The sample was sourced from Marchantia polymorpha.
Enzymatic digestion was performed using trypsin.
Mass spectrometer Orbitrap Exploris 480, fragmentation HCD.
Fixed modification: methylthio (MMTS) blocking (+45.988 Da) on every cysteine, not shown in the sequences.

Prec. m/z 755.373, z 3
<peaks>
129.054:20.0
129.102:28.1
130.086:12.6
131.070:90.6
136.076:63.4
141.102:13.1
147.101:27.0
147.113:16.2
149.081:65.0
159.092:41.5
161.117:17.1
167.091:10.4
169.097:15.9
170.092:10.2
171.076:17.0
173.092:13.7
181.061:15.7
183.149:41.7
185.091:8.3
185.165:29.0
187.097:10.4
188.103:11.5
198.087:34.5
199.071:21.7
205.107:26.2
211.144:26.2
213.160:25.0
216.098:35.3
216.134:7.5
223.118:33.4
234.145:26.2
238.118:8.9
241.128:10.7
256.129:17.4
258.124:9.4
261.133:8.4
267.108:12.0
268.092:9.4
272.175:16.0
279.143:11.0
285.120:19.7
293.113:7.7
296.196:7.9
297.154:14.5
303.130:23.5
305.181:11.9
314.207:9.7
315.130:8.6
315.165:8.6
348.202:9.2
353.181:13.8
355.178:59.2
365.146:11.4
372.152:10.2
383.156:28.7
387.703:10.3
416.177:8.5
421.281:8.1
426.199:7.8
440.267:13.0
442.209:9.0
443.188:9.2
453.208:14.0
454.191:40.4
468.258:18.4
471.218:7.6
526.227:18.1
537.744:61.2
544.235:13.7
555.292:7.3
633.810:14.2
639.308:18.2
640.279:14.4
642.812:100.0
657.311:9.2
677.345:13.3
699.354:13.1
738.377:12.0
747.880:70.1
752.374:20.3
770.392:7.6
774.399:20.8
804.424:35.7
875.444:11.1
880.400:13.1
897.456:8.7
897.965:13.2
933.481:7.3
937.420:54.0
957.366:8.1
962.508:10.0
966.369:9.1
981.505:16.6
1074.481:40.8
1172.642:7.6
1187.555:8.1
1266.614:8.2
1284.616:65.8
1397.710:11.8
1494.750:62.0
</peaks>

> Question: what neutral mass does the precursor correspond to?
From (m/z − 1.00728) × 3 we get 2263.097 Da.

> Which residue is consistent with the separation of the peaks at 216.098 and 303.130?
It works out to 87.032, which fits serine (S) (residue mass 87.032).

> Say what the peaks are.
y1-H2O 129.102
y1-NH3 130.086
internal PA-CO 141.102
y1 147.113
imm(W) 159.092
internal PA 169.097
internal TA 173.092
internal LP-CO 183.149
internal SP 185.091
a2 188.103
b2-H2O 198.087
b2-NH3 199.071
internal LP 211.144
b2 216.098
y2-H2O 216.134
y2 234.145
internal SPA-H2O 238.118
internal SPA 256.129
internal AW 258.124
b3-H2O 285.120
b3 303.130
y3 305.181
internal PLH 348.202
internal PAW 355.178
b4-NH3 383.156
internal LPLP 421.281
internal SPAW 442.209
b5-H2O 453.208
b5-NH3 454.191
internal PAWL 468.258
b5 471.218
y11 2+ 537.744
y13-H2O 2+ 633.810
y13 2+ 642.812
y14 2+ 699.354
y15 2+ 747.880
b7-H2O 752.374
y16 2+ 804.424
y9 880.400
y17 2+ 897.456
y17 2+ iso1 897.965
y10 937.420
b9-H2O 962.508
y19 2+ 981.505
y11 1074.481
b11-H2O 1172.642
y12 1187.555
y13-H2O 1266.614
y13 1284.616
y14 1397.710
y15 1494.750

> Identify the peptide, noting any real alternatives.
QSSPAWLPLPLHGGNSESTASK, fairly confident, 90%

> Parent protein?
Protein kinase domain-containing protein (AXG93_406s1640, A0A176VEG7), residues 495 to 516 (other genes whose proteins hold it: 1).

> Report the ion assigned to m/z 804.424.
The ion observed at m/z 804.424 is y16 2+. It represents the last 16 residues (LPLPLHGGNSESTASK), charge 2+.

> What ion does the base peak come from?
The signal at m/z 642.812 is annotated y13 2+: the last 13 residues (PLHGGNSESTASK), charge 2+.

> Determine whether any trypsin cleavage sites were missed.
No missed cleavages.